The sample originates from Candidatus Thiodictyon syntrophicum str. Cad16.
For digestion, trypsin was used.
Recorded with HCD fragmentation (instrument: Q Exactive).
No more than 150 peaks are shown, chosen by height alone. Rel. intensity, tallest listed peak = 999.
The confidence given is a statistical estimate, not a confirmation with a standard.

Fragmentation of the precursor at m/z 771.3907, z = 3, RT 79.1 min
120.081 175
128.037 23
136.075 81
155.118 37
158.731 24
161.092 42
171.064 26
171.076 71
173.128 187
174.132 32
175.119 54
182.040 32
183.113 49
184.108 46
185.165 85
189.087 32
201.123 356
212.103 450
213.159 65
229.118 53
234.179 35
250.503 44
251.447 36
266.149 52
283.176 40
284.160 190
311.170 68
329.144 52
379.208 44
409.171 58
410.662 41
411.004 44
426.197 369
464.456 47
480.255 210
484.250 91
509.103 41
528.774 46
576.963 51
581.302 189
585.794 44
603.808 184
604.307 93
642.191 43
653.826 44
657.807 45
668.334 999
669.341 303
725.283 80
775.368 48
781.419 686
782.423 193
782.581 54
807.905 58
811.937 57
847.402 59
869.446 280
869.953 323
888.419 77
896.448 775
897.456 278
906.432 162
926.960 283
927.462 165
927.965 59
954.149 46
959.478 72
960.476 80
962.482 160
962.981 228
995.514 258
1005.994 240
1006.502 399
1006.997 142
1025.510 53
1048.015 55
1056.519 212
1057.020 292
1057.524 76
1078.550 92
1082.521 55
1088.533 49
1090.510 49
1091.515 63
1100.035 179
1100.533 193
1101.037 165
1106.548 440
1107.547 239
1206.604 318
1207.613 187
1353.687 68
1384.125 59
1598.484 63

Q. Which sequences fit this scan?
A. LSTSADDRIFPNVDISTTFGR, secure, 99%

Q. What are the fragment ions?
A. 175.119 y1, 379.208 y3, 480.255 y4, 581.302 y5, 668.334 y6, 781.419 y7, 896.448 y8, 995.514 y9, 1206.604 y11, 603.808 y11 2+, 1353.687 y12, 811.937 y14 2+, 869.446 y15 2+, 926.960 y16 2+, 962.482 y17 2+, 1005.994 y18 2+, 1056.519 y19 2+, 1100.035 y20 2+, 201.123 b2, 959.478 b9, 1106.548 b10, 1048.015 y19-NH3 2+, 1091.515 y20-NH3 2+, 183.113 b2-H2O, 284.160 b3-H2O, 1088.533 b10-H2O, 173.128 a2, 1078.550 a10, 161.092 internal-ST-CO, 171.076 internal-ST-H2O, 184.108 internal-PN-CO, 189.087 internal-ST, 212.103 internal-PN, 229.118 internal-DI, 311.170 internal-PNV, 329.144 internal-NVD, 426.197 internal-PNVD, 120.081 imm(F), 174.132 a2 13C, 604.307 y11 2+ 13C, 669.341 y6 13C, 782.423 y7 13C, 869.953 y15 2+ 13C, 897.456 y8 13C, 927.462 y16 2+ 13C, 927.965 y16 2+ 13C2, 960.476 b9 13C, 962.981 y17 2+ 13C, 1006.502 y18 2+ 13C, 1006.997 y18 2+ 13C2, 1057.020 y19 2+ 13C, 1057.524 y19 2+ 13C2, 1100.533 y20 2+ 13C, 1101.037 y20 2+ 13C2, 1107.547 b10 13C, 1207.613 y11 13C

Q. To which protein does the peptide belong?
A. FMN-binding glutamate synthase family protein (THSYN_04270, A0A2K8U3U2), residues 90 to 110.